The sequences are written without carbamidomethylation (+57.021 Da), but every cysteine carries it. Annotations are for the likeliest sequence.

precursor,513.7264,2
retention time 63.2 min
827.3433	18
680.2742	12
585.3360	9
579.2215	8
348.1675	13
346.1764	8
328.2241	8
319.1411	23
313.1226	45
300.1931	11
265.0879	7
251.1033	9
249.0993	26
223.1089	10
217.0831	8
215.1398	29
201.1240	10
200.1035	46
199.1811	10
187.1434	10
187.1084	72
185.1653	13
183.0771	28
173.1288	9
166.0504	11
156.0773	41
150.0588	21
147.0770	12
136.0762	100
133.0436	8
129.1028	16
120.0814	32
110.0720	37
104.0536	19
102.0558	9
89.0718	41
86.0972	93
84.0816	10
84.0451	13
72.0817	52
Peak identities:
  156.0773 y1
  319.1411 y2
  579.2215 y4
  680.2742 y5
  827.3433 y6
  200.1035 b2
  183.0771 b2-NH3
  84.0451 imm(E-H2O)
  102.0558 imm(E)
  104.0536 imm(M)
  110.0720 imm(H)
  120.0814 imm(F)
  136.0762 imm(Y)
First choice: AQFTMEYH [99%]
Modifications: none
Elemental formula: C46H63N11O14S
Calculated mass: 1025.4277 Da
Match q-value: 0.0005
Measured neutral mass: 1025.438 Da
Termini: one end was not made by the enzyme

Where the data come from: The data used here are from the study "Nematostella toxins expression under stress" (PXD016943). The sample comes from Nematostella vectensis. Three female polyps per tube frozen in liquid nitrogen, lysed in 8 M urea/400 mM ammonium bicarbonate, centrifuged, BCA assay; 10 µg protein analysed by LC-MS/MS on Q Exactive Plus, label-free quantification, technical triplicates. The sample: material: whole polyps (3 females pooled); strain: North Carolina population; treatment: control (20 °C, normal conditions). Digestion was done with trypsin. Fragmented by HCD.